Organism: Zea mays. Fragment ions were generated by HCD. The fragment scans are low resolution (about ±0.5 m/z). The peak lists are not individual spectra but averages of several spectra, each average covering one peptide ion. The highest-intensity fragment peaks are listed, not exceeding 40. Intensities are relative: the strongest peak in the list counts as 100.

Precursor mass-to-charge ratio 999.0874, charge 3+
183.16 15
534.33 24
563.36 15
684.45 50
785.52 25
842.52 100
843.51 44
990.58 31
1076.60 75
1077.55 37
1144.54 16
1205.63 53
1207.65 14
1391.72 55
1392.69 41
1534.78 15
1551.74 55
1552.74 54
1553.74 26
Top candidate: FFGNLMDAGMC[Carbamidomethyl]SIC[Carbamidomethyl]GEESFGTGSDHIR
Confidence in the match: high
Close rivals: nothing close
Formula: C125H187N35O43S4 | Theoretical neutral mass: 2994.2405 Da | Matched intensity: 76% | Backbone bonds with an ion: 7 of 26 | Residues whose order the peaks leave open: F1-I13, G15-E16, S18-F19, G22-R27
Fragment matches:
684.45 → y6
785.52 → y7
842.52 → y8
843.51 → y8 isotope
1076.60 → y10
1205.63 → y11
1391.72 → y13
1392.69 → y13 isotope
1534.78 → y14-NH3
1551.74 → y14
1552.74 → y14 isotope